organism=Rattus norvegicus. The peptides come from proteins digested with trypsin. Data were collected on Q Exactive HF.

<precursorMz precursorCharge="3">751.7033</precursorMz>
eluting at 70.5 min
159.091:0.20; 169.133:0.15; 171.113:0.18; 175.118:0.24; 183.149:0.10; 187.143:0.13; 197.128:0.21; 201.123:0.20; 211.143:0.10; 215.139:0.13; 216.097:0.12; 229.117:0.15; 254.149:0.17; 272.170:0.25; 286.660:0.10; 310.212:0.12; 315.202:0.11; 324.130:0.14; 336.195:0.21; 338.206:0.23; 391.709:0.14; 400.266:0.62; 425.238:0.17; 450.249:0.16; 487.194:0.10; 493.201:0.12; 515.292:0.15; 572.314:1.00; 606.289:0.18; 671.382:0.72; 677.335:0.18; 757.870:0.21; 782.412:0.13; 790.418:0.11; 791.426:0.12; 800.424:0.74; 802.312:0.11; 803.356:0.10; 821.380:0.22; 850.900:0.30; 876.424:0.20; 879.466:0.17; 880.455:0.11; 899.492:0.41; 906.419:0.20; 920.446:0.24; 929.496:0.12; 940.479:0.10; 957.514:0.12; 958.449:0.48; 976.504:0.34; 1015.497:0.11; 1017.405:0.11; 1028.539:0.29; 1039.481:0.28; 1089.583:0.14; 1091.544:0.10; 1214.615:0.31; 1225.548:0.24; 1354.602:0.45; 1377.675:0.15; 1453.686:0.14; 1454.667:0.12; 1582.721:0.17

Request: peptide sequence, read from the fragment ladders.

The 3+ precursor at m/z 751.7033 corresponds to a neutral mass of 2252.088 Da.

y series, C-terminal residue first, counted from water plus a proton (19.018):
y1 175.118: +156.100 = R
y2 272.170: +97.052 = P
y3 400.266: +128.096 = K
y4 515.292: +115.026 = D
y5 572.314: +57.022 = G
y6 671.382: +99.068 = V
y7 800.424: +129.042 = E
y8 899.492: +99.068 = V
y9 1028.539: +129.047 = E
y10 1214.615: +186.076 = W
y11 1377.675: +163.060 = Y
What remains between the final y ion and the whole peptide (MH+)? 875.42 = unidentified residues

b ions read from the N-terminal end; the starting point is a proton (1.007):
b? 338.206: +337.199 = unidentified residues
b? 425.238: +87.032 = S
b? 876.424: +451.186 = unidentified residues
b? 1039.481: +163.057 = Y
b? 1354.602: +315.121 = maybe E + W; order not shown
b? 1582.721: +228.119 = maybe D + L/I, or E + V; order not shown

Sequence with mass gaps: <gap 337.199>S<gap 451.186>YWEVEVGDKPR.

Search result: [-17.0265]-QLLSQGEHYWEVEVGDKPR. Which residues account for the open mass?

337.199 = [-17.0265]-QLL (calculated 337.200)
451.186 = QGEH (calculated 451.182)
The whole peptide comes to 2252.086 Da, against 2252.088 measured.

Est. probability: 99%
Peak assignments: [(175.118, "y1"), (272.170, "y2"), (400.266, "y3"), (515.292, "y4"), (572.314, "y5"), (286.660, "y5^2+"), (671.382, "y6"), (336.195, "y6^2+"), (800.424, "y7"), (899.492, "y8"), (450.249, "y8^2+"), (1028.539, "y9"), (1214.615, "y10"), (1377.675, "y11"), (757.870, "y12^2+"), (850.900, "y14^2+"), (958.449, "y16^2+"), (338.206, "b3"), (425.238, "b4"), (876.424, "b8"), (1039.481, "b9"), (1354.602, "b11"), (1582.721, "b13"), (782.412, "y7-H2O"), (391.709, "y7-H2O^2+"), (906.419, "y15-NH3^2+"), (197.128, "a2"), (310.212, "a3"), (201.123, "LS internal"), (216.097, "SQ internal"), (229.117, "EV internal"), (324.130, "GEH internal"), (487.194, "GEHY internal"), (159.091, "imm(W)")]